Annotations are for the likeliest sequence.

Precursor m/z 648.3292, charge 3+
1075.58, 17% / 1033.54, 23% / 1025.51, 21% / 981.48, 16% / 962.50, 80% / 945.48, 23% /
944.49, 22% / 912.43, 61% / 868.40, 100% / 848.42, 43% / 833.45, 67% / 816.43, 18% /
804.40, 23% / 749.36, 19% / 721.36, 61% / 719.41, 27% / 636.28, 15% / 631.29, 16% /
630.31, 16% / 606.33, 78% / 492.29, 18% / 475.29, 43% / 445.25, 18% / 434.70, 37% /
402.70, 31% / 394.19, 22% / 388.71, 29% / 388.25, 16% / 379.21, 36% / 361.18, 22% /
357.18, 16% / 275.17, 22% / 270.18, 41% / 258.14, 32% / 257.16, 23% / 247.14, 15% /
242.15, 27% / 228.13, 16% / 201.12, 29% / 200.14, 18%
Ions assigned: none
Ranking: no reliable match
Neutral mass: 1941.966 Da

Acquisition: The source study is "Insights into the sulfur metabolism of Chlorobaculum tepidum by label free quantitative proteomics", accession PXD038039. The sample comes from Chlorobaculum tepidum TLS. enzyme=trypsin. Fragmentation | HCD.